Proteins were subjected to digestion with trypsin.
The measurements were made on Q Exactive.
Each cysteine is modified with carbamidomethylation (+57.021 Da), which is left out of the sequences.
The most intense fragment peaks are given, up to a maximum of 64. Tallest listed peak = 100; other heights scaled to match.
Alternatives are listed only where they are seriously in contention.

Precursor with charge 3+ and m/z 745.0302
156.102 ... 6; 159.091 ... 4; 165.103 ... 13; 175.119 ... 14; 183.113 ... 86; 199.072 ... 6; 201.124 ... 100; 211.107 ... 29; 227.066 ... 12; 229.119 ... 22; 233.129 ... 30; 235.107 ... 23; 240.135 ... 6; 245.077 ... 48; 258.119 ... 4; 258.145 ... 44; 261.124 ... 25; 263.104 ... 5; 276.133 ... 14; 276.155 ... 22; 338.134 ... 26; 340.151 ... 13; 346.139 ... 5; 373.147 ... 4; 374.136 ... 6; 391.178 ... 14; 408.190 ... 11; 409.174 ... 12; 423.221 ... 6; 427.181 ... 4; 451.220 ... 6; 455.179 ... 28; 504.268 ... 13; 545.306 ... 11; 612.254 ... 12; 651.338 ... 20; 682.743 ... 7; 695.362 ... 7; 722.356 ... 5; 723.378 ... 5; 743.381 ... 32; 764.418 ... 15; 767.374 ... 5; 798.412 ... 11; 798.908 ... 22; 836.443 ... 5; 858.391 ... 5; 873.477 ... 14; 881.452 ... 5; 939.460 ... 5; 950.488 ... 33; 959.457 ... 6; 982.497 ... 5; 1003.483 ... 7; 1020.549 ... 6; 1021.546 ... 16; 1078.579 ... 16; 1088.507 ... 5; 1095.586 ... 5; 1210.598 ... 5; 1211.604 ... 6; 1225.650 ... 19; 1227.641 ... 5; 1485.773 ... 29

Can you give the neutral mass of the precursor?
It is 2232.069 Da, since (m/z − 1.00728) × 3 gives that value.

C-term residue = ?
Lysine (K)

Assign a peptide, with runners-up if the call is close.
- EVEDFQPYFKGEIFLDEK (99%)

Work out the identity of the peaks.
y_2+	276.155
y_3+	391.178
y_4+	504.268
y_5+	651.338
y_6+	764.418
y_8+	950.488
y_9+	1078.579
y_10+	1225.650
y_12+	1485.773
y_12++	743.381
b_2+	229.119
y_2-H2O+	258.145
y_13-H2O++	798.412
y_13-NH3++	798.908
b_2-H2O+	211.107
b_3-H2O+	340.151
b_4-H2O+	455.179
a_2+	201.124
int(ED-H2O)	227.066
int(PY-CO)	233.129
int(DF-CO)	235.107
int(ED)	245.077
int(PY)	261.124
int(DF)	263.104
int(FQ)	276.133
int(PYF)	408.190
int(PYFKGE)	722.356

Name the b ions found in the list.
b2.

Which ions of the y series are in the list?
y2, y3, y4, y5, y6, y8, y9, y10 and y12.

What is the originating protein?
Peroxiredoxin-like 2A (Prxl2a, Q9CYH2), residues 109 to 126.

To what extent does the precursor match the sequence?
m/z (calc) = 745.0282; error = +2.7 ppm.